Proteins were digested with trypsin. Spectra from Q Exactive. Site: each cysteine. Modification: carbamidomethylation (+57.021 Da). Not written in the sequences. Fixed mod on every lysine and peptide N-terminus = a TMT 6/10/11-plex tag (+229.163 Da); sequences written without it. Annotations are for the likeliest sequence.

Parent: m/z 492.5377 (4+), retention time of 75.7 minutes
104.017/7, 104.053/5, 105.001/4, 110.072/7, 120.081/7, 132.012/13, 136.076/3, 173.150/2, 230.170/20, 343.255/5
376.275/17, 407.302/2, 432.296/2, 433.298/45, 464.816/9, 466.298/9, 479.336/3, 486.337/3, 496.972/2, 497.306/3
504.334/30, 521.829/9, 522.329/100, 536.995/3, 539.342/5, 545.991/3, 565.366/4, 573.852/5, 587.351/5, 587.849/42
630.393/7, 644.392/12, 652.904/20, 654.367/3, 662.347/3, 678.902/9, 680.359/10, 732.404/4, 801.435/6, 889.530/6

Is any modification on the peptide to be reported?
Yes (oxidation on M6).

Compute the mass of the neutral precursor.
The neutral mass is 1966.122 Da, from (m/z − 1.00728) × 4.

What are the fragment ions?
y1 at 376.275; y2 at 433.298; y3 at 504.334; b1 at 343.255; b3 2+ at 407.302; b4 2+ at 464.816; b5 2+ at 522.329; b8 2+ at 732.404; imm. M at 104.053; cleaved tag at 230.170

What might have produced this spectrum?
IIKDDM[+15.9949]LCAGK, probability 99%

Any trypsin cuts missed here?
1 left uncut: after K3.

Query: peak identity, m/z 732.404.
mz=732.404; ion=b8 2+; description=the first 8 residues (IIKDDMLC), charge 2+

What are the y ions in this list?
y1, y2 and y3.